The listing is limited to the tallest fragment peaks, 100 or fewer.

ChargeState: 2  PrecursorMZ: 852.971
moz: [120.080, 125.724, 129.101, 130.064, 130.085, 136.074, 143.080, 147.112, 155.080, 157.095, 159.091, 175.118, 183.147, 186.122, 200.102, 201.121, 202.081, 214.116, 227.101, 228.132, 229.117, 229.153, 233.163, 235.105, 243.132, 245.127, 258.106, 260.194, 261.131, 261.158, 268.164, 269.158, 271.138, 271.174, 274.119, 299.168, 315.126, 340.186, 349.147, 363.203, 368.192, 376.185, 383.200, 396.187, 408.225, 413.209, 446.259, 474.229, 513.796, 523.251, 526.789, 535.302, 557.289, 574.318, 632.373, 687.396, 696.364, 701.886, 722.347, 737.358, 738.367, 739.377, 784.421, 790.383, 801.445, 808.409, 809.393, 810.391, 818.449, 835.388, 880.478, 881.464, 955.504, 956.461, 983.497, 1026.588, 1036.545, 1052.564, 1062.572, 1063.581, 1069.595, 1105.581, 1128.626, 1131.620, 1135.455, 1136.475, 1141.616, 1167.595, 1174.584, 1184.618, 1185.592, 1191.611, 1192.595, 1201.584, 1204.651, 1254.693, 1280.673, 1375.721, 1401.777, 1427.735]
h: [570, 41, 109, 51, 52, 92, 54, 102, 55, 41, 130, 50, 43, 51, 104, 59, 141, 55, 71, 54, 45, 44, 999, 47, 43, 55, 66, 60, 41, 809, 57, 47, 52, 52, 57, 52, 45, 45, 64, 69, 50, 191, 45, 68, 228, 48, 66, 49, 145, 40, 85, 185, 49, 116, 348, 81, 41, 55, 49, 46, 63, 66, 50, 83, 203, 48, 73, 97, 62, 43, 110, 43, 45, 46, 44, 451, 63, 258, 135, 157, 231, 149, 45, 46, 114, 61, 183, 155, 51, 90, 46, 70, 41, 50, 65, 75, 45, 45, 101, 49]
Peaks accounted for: F immonium 120.080, y1-H2O 129.101, y1-NH3 130.085, y1 147.112, ID-CO internal 201.121, NI internal 228.132, ID internal 229.117, a2 233.163, y2 260.194, b2 261.158, PK[Carbamyl] internal 269.158, QDA internal 315.126, FID internal 376.185, PK[Carbamyl]N internal 383.200, b3 408.225, y4 446.259, y9-NH3²⁺ 526.789, y9²⁺ 535.302, y5-NH3 557.289, y5 574.318, y6 687.396, y7-NH3 784.421, y7 801.445, y8-NH3 955.504, y9-NH3 1052.564, y9 1069.595, b9 1131.620, y10-NH3 1167.595, y10 1184.618, y11-NH3 1280.673, b12-H2O 1427.735
Best candidate: FIFIDPK[Carbamyl]NIQDALK
Estimated probability: 0.90
Share of listed intensity explained: 49% | Cleavages seen: 10 of 13 | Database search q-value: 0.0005 | Taxon: Homo sapiens | Measured neutral mass: 1703.927 Da | Order taken from the database: F1-I2, P6-K7, D11-A12

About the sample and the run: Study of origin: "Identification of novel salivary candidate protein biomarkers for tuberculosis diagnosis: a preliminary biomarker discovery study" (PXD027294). The sample derives from Homo sapiens. Recorded for this sample: material: saliva. Digestion enzyme: trypsin. The fragmentation method was HCD, and the measurements were made on Q Exactive.